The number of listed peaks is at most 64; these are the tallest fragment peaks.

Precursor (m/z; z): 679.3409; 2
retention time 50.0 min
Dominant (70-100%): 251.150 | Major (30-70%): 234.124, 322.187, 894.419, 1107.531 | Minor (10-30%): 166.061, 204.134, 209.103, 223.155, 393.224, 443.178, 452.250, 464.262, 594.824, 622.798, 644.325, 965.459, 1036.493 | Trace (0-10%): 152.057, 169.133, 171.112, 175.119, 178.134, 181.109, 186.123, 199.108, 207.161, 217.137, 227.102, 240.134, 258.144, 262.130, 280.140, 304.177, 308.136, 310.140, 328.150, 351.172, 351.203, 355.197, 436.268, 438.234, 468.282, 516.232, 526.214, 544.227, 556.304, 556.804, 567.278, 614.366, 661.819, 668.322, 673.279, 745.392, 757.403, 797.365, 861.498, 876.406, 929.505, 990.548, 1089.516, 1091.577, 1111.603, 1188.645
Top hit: LHAAAPETDTFGK
Confidence: 0.99
Formula: C60H92N16O20
Calculated mass: 1356.6674 Da
Precursor mass error: -0.1 ppm
Matched intensity: 68%
From protein: Co-chaperone DjlA N-terminal domain-containing protein (SPO1310, Q5LTV2)
Protein's organism: Ruegeria pomeroyi
Order not shown by the fragments: G12-K13
Peak assignments: HA-CO internal at 181.109 | y2-H2O at 186.123 | PE-CO internal at 199.108 | y2 at 204.134 | HA internal at 209.103 | a2 at 223.155 | PE internal at 227.102 | AAP internal at 240.134 | b2 at 251.150 | HAA internal at 280.140 | b3-H2O at 304.177 | PET-H2O internal at 310.140 | b3 at 322.187 | PET internal at 328.150 | y3 at 351.203 | b4 at 393.224 | a5 at 436.268 | PETD internal at 443.178 | y4 at 452.250 | b5 at 464.262 | PETDT internal at 544.227 | y5 at 567.278 | y12++ at 622.798 | y6 at 668.322 | y7 at 797.365 | y8-H2O at 876.406 | y8 at 894.419 | y9 at 965.459 | y10 at 1036.493 | y11-H2O at 1089.516 | y11 at 1107.531

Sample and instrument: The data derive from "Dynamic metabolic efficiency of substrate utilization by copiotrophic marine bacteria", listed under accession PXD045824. Species in the dataset: Alteromonas macleodii and Ruegeria pomeroyi DSS-3. Experimental condition: strain: DSS-3; material: cells; medium: glucose + acetate. Peptides were produced with trypsin as the protease. Mass spectrometer: Orbitrap Fusion.